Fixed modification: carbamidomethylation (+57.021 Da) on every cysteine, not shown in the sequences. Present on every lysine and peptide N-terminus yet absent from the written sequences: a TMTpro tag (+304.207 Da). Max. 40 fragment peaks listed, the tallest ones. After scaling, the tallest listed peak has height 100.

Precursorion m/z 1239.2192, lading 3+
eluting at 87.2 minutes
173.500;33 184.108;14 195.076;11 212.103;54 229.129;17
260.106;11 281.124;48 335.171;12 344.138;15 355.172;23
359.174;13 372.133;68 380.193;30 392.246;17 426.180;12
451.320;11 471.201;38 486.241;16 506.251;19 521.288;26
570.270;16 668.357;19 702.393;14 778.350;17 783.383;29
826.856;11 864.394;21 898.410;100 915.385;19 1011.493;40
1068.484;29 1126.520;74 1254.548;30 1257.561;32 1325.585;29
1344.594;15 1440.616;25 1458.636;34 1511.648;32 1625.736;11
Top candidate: SEFDDIDMSNPNCVVIADAGEGFSYQNM[Oxidation]NR
Confidence: very likely
Alternatives: none close
Modifications: oxidation on M28 | Molecular formula: C149[13C]7H236N40[15N]2O57S3 | Error: +4.3 ppm | Cleavages seen: 10 of 29 | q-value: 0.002 | Observed mass: 3714.636 Da
Labelled peaks:
  359.17 int. CVV
  372.13 int. PNC
  392.25 b1
  471.20 int. PNCV
  486.24 y4-CH4SO
  521.29 b2
  570.27 int. PNCVV
  668.36 b3
  783.38 b4
  864.39 y7-CH4SO
  898.41 b5
  1011.49 b6
  1068.48 y9-CH4SO
  1126.52 b7
  1254.55 y11-CH4SO
  1257.56 b8
  1325.59 y12-CH4SO
  1344.59 b9
  1440.62 b10-H2O
  1458.64 b10
  1511.65 y14-CH4SO

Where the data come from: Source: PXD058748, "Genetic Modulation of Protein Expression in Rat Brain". Material from Rattus norvegicus was analysed. Conditions of this sample: material: whole brain. Cleavage enzyme: trypsin. Spectra from Orbitrap Fusion, fragmentation method HCD.